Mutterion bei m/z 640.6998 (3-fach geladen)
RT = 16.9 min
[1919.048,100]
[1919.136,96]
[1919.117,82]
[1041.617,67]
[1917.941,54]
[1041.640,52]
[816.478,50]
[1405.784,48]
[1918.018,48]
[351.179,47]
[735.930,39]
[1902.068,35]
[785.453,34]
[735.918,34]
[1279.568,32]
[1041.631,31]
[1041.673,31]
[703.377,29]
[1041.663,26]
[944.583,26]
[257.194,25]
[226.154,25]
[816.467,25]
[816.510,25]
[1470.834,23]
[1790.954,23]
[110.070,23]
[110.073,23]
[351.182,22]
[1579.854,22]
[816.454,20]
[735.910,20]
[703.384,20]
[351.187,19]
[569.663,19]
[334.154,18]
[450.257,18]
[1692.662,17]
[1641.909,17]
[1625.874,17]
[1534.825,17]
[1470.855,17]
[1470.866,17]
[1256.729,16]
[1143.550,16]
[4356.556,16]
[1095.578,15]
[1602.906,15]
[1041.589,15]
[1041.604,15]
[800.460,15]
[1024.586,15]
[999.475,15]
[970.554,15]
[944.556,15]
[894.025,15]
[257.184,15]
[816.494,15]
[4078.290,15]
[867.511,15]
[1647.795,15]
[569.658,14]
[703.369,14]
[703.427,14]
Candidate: VNHVTLSQPKIVKWDR 0.90
Calculated monoisotopic mass: 1919.0741 Da
Matched intensity: 22%
Backbone bonds with an ion: 8 of 15
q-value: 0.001
Protein match: Beta-2-microglobulin (B2M, P61769)
Organism: Homo sapiens
Fragment matches:
- imm(H), 110.070
- b(3)-NH3, 334.154
- b(3), 351.179
- y(14)^3, 569.658
- y(5), 703.384
- y(12)^2, 735.930
- y(13)^2, 785.453
- y(6), 816.478
- y(7), 944.556
- y(8)-NH3, 1024.586
- y(8), 1041.617
- y(10), 1256.729
- y(12), 1470.834

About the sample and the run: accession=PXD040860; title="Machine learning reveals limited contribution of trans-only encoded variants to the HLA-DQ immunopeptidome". The origin of the sample is Homo sapiens. Note that the peptides were measured with no protease digestion. Spectra from TripleTOF 5600.